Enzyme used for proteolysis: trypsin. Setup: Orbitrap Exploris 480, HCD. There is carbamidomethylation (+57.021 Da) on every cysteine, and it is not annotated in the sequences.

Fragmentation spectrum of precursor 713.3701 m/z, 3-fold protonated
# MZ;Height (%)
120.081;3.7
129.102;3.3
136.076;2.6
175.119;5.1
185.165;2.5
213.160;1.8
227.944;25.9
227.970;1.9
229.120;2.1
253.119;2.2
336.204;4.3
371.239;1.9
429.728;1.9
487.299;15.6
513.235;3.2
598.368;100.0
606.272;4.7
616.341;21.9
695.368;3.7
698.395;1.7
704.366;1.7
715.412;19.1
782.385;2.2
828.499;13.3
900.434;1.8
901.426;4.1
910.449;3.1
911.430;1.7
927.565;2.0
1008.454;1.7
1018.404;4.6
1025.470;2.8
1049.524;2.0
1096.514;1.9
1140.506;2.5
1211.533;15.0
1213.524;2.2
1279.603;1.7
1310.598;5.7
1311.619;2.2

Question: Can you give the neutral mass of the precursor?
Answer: Applying (m/z − 1.00728) × 3 yields 2137.088 Da.

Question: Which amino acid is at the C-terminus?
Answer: Arginine, R.

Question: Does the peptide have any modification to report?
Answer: Nope.

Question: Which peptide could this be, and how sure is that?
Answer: VVHPDFSQDADVLVEGGVVR [confident]

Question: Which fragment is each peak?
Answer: 120.081 is immonium F, 175.119 is y1+, 185.165 is int. VL-CO, 213.160 is int. VL, 229.120 is int. VE, 336.204 is b3+, 487.299 is y5+, 513.235 is b9++, 606.272 is b11++, 616.341 is y6+, 715.412 is y7+, 782.385 is b7+, 828.499 is y8+, 910.449 is b8+, 927.565 is y9+, 1008.454 is b9-NH3+, 1025.470 is b9+, 1096.514 is b10+, 1211.533 is b11+, 1310.598 is b12+

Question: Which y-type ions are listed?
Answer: y1, y5, y6, y7, y8 and y9.

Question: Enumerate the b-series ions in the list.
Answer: b3, b7, b8, b9, b10, b11 and b12.

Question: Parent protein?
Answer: Dihydropyrimidinase isoform X2 (Dpys, A0AAX6TCQ7, Heterocephalus glaber), residues 11 to 30.